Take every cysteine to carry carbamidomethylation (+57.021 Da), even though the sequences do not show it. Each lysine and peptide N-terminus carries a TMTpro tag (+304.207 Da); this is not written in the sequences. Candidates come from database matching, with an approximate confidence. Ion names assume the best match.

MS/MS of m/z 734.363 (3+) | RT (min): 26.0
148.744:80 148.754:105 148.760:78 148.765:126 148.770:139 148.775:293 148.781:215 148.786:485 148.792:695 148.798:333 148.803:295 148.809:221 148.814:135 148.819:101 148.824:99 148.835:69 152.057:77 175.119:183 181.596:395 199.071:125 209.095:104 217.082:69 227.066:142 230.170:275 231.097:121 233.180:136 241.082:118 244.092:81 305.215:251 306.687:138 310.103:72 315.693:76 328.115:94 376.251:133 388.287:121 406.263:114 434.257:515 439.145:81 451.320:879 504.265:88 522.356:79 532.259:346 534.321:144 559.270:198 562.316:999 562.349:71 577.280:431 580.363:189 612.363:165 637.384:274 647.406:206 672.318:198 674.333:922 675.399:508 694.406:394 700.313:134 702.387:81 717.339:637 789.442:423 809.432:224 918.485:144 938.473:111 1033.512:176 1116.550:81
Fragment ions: 451.32 y1; 580.36 y2; 637.38 y3; 694.41 y4; 809.43 y5; 938.47 y6; 434.26 b1; 562.32 b2; 675.40 b3; 789.44 b4; 918.49 b5; 1033.51 b6; 562.35 y2-H2O; 1116.55 b7-H2O; 406.26 a1; 534.32 a2; 647.41 a3; 244.09 internal-GGE; 305.22 cleaved tag
Sequences that fit: {"EQINEDTEEDGGEK": "99%"}
Modified residues: only the fixed ones | Cleavages seen: 12 of 13 | Taxon: Mus musculus

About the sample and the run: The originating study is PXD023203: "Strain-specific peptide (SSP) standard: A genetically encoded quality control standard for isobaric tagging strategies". In terms of species, the sample is from Mus musculus. Experimental condition: material: liver; mixed channels: liver from 8 mouse strains (129S1/SvImJ, A/J, C57BL/6J, CAST/EiJ, NOD/ShiLtJ, NZO/HlLtJ, PWK/PhJ, WSB/EiJ). The digest was prepared with trypsin. Acquisition details: instrument Orbitrap Eclipse, fragmentation HCD.